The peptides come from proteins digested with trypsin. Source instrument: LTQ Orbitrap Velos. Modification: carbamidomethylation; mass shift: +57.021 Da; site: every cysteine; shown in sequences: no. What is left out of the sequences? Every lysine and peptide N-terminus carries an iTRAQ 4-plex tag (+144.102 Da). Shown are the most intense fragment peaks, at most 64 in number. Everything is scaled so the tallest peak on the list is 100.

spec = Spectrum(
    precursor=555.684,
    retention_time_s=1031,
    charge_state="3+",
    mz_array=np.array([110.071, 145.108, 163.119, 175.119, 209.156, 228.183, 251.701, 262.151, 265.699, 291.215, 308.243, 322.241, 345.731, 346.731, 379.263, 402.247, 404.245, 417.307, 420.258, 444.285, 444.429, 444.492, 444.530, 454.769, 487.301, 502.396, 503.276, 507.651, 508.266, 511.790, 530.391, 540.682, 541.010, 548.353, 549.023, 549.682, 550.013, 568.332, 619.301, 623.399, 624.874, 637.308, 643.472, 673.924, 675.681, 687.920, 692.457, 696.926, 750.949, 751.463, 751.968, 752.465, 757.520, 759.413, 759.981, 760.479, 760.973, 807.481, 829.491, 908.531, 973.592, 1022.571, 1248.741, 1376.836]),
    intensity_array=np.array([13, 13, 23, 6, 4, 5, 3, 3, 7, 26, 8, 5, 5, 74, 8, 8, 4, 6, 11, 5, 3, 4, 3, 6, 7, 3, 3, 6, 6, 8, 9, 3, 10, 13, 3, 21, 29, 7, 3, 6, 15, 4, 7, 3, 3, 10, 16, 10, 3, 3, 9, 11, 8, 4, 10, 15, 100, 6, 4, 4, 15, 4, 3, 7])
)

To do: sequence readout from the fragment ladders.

From precursor m/z 555.684 and charge 3+, the neutral mass comes to 1664.030 Da.

y ladder from the C-terminus, baseline water + proton = 19.018:
y1 291.215: +272.197 = K(+144.10)
y2 420.258: +129.043 = E
y3 692.457: +272.199 = K(+144.10)
y4 807.481: +115.024 = D
y5 908.531: +101.050 = T
y6 1022.571: +114.040 = N
y8 1248.741: +226.170 = tentatively L/I + L/I
Delta (MH+ - last y): 416.30 = K(+144.10) with the terminal +144.10

b series, N-terminal end first, starting from the mass of a proton (1.007):
b1 417.307: +416.300 = K(+144.10) with the terminal +144.10
b2 530.391: +113.084 = L/I
b3 643.472: +113.081 = L/I
b4 757.520: +114.048 = N
b6 973.592: +216.072 = a gap that could be D + T, or E + S
Step from the last b ion to MH+ less water: 673.43 = an unresolved gap

The matching peptide is KLINTDKEK; 1664.032 Da is its calculated mass. The steps do not tell L from I, so the letters chosen there are not shown by the ladders.

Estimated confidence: high
Peak labels:
ion	m/z
intact tag	145.108
b1++	209.156
b2++	265.699
y1+	291.215
b3++	322.241
y3++	346.731
b4++	379.263
y2-H2O+	402.247
y4++	404.245
b1+	417.307
y2+	420.258
y5++	454.769
b6++	487.301
a2+	502.396
y6-NH3++	503.276
y6++	511.790
b2+	530.391
prec-H2O+++	549.682
prec-NH3+++	550.013
y7++	568.332
b7++	623.399
y8++	624.874
b3+	643.472
b8++	687.920
y3+	692.457
b4+	757.520
y4+	807.481
y5+	908.531
b6+	973.592
y6+	1022.571
y8+	1248.741